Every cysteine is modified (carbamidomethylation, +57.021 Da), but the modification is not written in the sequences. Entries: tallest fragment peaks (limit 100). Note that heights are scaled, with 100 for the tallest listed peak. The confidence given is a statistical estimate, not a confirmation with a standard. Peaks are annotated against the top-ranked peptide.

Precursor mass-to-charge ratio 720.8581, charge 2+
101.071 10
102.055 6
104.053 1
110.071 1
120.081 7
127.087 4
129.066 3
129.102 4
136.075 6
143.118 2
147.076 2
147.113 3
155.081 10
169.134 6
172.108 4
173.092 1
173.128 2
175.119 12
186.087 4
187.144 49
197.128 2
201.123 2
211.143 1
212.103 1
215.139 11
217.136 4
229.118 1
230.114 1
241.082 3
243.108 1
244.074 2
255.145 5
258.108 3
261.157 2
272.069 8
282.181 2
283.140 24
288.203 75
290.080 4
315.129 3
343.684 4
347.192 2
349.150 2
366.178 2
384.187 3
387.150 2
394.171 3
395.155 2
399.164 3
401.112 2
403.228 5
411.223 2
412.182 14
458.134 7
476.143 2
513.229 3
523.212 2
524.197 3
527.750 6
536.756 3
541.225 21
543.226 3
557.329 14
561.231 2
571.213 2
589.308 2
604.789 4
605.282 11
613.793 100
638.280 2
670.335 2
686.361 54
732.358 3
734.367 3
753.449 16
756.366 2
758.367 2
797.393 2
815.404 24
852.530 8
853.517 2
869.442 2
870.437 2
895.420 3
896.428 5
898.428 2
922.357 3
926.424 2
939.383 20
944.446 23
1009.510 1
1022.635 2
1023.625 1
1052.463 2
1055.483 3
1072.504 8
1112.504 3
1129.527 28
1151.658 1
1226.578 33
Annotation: 175.12 = y1, 288.20 = y2, 403.23 = y3, 589.31 = y4, 686.36 = y5, 815.40 = y6, 944.45 = y7, 1072.50 = y8, 536.76 = y8^2+, 1129.53 = y9, 1226.58 = y10, 613.79 = y10^2+, 670.34 = y11^2+, 215.14 = b2, 797.39 = y6-H2O, 1055.48 = y8-NH3, 527.75 = y8-H2O^2+, 1112.50 = y9-NH3, 604.79 = y10-H2O^2+, 605.28 = y10-NH3^2+, 197.13 = b2-H2O, 187.14 = a2, 127.09 = internal PG-CO, 155.08 = internal PG, 186.09 = internal GQ, 201.12 = internal DI-CO, 211.14 = internal LP, 229.12 = internal DI, 230.11 = internal QE-CO, 258.11 = internal QE, 283.14 = internal PGQ, 315.13 = internal GQE, 387.15 = internal QEE, 399.16 = internal PWD, 412.18 = internal PGQE, 541.23 = internal PGQEE, 638.28 = internal PGQEEP, 101.07 = imm(Q), 102.06 = imm(E)
Top candidate: TLPGQEEPWDIR
Reliability: 0.99
Also possible: none
Calculated mass: 1439.7045 Da
Error: -2.0 ppm
Explained intensity: 73%
Cleavages seen: 11 of 11
From protein: Ubiquitin-related modifier 1 (URM1, Q9BTM9)
Location: 28-39
Precursor neutral mass: 1439.702 Da
Stretches of unproven order: none

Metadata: Sample source (organism): Homo sapiens. The sample: run type: fraction series; strain: Hep3B; material: cells; health: hepatocellular carcinoma; method: Q Exactive, data-dependent LC-MS/MS; fraction: fraction 23. Fragmentation used: HCD.